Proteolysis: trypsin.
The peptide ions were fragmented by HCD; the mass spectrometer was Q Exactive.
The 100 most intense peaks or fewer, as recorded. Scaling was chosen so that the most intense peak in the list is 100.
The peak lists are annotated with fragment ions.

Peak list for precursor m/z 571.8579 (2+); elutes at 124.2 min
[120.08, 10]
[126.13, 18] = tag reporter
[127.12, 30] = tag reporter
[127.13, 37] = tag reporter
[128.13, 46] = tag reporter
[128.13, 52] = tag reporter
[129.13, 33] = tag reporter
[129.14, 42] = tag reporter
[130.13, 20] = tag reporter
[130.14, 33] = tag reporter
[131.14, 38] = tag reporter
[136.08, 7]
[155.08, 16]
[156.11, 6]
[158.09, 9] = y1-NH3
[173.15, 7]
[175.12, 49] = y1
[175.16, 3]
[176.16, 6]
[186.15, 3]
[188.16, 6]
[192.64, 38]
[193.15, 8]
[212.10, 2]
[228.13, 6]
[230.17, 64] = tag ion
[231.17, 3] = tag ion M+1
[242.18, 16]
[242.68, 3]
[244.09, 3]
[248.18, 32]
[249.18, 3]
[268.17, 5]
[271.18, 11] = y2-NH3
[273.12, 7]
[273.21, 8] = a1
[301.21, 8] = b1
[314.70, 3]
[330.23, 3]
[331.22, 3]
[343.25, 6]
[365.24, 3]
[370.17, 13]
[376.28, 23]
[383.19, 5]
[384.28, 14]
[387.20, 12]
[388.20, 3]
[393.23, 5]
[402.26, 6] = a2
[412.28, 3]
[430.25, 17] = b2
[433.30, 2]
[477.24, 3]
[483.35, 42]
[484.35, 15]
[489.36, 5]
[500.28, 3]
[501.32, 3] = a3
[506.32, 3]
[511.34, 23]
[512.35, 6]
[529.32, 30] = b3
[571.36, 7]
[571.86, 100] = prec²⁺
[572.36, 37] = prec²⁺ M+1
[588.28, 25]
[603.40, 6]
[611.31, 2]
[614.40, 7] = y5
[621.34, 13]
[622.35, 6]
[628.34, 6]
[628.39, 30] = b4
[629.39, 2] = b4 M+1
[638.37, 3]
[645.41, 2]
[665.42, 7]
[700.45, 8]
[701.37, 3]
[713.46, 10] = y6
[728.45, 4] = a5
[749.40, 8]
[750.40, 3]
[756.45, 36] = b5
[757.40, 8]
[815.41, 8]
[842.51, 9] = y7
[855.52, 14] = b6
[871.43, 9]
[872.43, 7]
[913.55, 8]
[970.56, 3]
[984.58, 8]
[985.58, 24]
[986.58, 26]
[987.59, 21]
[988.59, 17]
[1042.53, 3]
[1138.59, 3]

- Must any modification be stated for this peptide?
  Yes. Mods: a TMT 6/10/11-plex tag on the N-terminus.

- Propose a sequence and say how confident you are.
  * (tmt)-AEVVQVIR (0.99)

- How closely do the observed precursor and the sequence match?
  That is an error of -0.8 ppm, since the calculated m/z is 571.8584.